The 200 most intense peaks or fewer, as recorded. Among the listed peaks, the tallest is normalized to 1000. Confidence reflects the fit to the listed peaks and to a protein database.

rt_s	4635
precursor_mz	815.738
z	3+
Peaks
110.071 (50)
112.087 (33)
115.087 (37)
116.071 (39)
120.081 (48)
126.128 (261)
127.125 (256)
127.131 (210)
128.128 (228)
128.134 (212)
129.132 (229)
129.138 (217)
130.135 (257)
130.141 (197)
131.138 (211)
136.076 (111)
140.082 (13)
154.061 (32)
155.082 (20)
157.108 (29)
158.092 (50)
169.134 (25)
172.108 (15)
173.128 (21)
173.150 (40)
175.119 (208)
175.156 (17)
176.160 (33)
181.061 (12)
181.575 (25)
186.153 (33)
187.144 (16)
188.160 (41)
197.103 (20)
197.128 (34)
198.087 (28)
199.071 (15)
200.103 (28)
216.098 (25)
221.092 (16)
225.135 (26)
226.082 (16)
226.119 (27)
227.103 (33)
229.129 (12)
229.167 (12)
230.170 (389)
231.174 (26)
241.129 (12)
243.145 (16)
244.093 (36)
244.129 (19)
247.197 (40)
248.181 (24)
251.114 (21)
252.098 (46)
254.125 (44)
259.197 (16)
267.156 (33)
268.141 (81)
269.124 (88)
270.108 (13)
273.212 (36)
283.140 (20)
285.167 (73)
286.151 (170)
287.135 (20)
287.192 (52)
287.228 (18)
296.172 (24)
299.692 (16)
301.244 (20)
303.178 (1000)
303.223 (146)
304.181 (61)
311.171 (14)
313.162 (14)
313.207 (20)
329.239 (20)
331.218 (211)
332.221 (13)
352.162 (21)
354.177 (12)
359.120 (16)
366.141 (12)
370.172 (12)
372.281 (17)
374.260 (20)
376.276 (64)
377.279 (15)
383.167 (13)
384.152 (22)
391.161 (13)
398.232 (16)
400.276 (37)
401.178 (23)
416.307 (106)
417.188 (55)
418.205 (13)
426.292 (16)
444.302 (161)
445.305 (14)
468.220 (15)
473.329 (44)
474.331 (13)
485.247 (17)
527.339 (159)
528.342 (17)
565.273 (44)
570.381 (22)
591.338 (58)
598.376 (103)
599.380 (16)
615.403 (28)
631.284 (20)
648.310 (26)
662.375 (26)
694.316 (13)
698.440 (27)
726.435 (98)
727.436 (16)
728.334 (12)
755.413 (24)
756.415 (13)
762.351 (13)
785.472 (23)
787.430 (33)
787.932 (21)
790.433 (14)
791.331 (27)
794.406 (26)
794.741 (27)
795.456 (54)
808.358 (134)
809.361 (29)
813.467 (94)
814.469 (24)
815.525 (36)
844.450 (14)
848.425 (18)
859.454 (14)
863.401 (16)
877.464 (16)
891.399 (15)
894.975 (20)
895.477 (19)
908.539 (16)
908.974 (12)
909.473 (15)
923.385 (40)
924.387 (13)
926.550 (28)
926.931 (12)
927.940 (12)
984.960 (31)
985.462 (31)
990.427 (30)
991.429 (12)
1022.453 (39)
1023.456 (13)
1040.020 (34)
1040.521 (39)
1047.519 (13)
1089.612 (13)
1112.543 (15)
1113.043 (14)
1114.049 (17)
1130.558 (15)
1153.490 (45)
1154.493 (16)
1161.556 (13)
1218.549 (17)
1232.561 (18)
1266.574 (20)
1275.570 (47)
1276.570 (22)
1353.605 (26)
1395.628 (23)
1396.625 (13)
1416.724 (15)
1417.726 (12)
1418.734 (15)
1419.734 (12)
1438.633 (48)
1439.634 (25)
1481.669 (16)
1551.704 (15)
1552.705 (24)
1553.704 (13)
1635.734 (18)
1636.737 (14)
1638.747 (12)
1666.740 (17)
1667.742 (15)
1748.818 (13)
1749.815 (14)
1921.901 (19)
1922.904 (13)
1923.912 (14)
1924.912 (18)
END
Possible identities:
* (+229.16)-TLM(+15.99)AQSIYGGRVDNEFDQR [firm, 99%]
Chemical formula: C101[13C]4H166N29[15N]O35S | Theoretical neutral mass: 2444.1957 Da | Share of listed intensity explained: 71% | Backbone bonds with an ion: 15 of 18 | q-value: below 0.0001 | From protein: Cytoplasmic dynein 1 heavy chain 1 (Dync1h1, Q9JHU4) | Residues: 4243-4261 | Species: Mus musculus | Measured neutral mass: 2444.192 Da
Assignments:
- 175.119: y1 +R
- 303.178: y2 +Q
- 418.205: y3 +D
- 565.273: y4 +F
- 283.140: y4^2
- 694.316: y5 +E
- 808.358: y6 +N
- 923.385: y7 +D
- 1022.453: y8 +V
- 728.334: y12^2
- 331.218: b1 +(+229.16)-T
- 444.302: b2 +L
- 591.338: b3 +M(+15.99)
- 662.375: b4 +A
- 790.433: b5 +Q
- 877.464: b6 +S
- 157.108: y1-18
- 158.092: y1-17
- 285.167: y2-18
- 286.151: y2-17
- 401.178: y3-17
- 791.331: y6-17
- 1218.549: y10-17
- 1275.570: y11-17
- 1438.633: y12-17
- 1638.747: y14-17
- 426.292: b2-18
- 527.339: b3-64
- 598.376: b4-64
- 726.435: b5-64
- 813.467: b6-64
- 859.454: b6-18
- 926.550: b7-64
- 1089.612: b8-64
- 303.223: a1
- 416.307: a2
- 794.406: precursor-64^3
- 172.108: AQ-28 internal
- 198.087: QS-18 internal
- 200.103: AQ internal
- 216.098: QS internal
- 221.092: YG internal
- 226.082: NE-18 internal
- 244.093: NE internal
- 269.124: AQS-18 internal
- 287.135: AQS internal
- 359.120: DNE internal
- 391.161: NEF internal
- 485.247: RVDN internal
- 112.087: imm. R-17
- 120.081: imm. F
- 136.076: imm. Y
- 230.170: whole tag
- 126.128: reporter ion
- 127.125: reporter ion
- 127.131: reporter ion
- 128.128: reporter ion
- 128.134: reporter ion
- 129.132: reporter ion
- 129.138: reporter ion
- 130.135: reporter ion
- 130.141: reporter ion
- 131.138: reporter ion
- 231.174: whole tag+i
- 304.181: y2+i
- 332.221: b1+i
- 445.305: b2+i
- 528.342: b3-64+i
- 599.380: b4-64+i
- 727.436: b5-64+i
- 794.741: precursor-64^3+i
- 809.361: y6+i
- 814.469: b6-64+i
- 924.387: y7+i
- 1023.456: y8+i
- 1276.570: y11-17+i
- 1439.634: y12-17+i

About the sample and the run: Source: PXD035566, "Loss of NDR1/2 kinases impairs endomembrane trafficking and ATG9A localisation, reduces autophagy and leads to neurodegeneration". Taxon: Mus musculus. Recorded for this sample: strain: C57BL/6J background; material: hippocampus; time: postnatal day 20; extract: total proteome (phospho-enrichment flow-through), high-pH reversed-phase fraction; tmt mix: 5 control and 5 Ndr1/2 double knockout hippocampi; fraction: high-pH fraction 4. Digestion enzyme: trypsin. The mass spectrometer used was Orbitrap Eclipse, with HCD as the fragmentation method.